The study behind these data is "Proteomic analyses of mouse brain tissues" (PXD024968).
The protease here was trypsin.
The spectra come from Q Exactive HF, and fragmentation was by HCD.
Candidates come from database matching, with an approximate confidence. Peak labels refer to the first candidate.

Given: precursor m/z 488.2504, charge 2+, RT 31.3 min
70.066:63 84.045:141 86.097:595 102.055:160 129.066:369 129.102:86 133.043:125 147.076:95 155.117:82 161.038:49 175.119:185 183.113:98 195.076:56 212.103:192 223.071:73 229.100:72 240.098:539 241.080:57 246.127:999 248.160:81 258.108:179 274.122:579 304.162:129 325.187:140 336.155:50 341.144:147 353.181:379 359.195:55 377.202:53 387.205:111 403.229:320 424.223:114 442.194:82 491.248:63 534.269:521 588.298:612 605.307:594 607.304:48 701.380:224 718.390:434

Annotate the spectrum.
84.05 = immonium E-H2O; 86.10 = immonium L/I; 102.06 = a1; 175.12 = y1; 240.10 = b2-H2O; 241.08 = b2-NH3; 258.11 = b2; 304.16 = y2; 353.18 = b3-H2O; 403.23 = y3; 424.22 = b4-H2O; 534.27 = y4; 605.31 = y5; 718.39 = y6

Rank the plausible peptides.
EQLAMVER
Estimated probability: 99%
Probable second peptide in the scan: C(cam)IIPNETK/2 at m/z 487.75, with 248.16 = y2; 274.12 = b2; 377.20 = y3; 387.21 = b3; 491.25 = y4; 588.30 = y5; 701.38 = y6